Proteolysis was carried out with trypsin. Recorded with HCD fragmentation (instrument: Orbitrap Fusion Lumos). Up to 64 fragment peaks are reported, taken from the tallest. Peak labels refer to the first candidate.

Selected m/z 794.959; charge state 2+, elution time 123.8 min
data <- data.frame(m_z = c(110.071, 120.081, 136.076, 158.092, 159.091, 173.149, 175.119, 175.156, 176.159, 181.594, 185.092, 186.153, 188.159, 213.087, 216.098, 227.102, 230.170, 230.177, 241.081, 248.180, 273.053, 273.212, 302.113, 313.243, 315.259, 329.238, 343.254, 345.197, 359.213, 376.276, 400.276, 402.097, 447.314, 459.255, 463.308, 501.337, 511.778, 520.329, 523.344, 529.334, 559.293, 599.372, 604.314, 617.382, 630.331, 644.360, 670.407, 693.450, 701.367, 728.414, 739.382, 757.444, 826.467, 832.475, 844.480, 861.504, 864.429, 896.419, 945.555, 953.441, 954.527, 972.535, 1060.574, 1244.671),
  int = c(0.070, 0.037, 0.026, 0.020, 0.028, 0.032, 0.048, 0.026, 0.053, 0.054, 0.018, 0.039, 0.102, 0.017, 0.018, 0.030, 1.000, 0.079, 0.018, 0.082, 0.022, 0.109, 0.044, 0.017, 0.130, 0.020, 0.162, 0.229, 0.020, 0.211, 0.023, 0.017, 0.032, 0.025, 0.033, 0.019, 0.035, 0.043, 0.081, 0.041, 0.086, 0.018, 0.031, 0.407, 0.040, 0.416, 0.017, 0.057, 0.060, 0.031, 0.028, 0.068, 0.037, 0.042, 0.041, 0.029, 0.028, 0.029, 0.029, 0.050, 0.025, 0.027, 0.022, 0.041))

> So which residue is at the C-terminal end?
Lysine (K)

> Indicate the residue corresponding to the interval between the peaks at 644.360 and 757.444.
The gap comes to 113.084. The residue that fits is leucine or isoleucine (L/I), residue mass 113.084.

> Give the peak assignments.
376.276  y1 +K[TMT6plex]
463.308  y2 +S
520.329  y3 +G
617.382  y4 +P
832.475  y6 +SQ
945.555  y7 +I
1060.574  y8 +D
343.254  b1 +[TMT6plex]-I
529.334  b2 +W
644.360  b3 +D
757.444  b4 +I
844.480  b5 +S
972.535  b6 +Q
599.372  y4-H2O
728.414  y5-NH3
826.467  b5-H2O
954.527  b6-H2O
315.259  a1
501.337  a2
159.091  W immonium
230.170  intact tag

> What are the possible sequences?
[TMT6plex]-IWDISQPGSK[TMT6plex]
Assignment confidence: secure, 99%
Further peaks fit a co-eluting peptide: [TMT6plex]-DVDAAYMNK[TMT6plex]VELEAK[TMT6plex] (3+), giving y2 447.314, b3 559.293, b4 630.331, b5 701.367, b6 864.429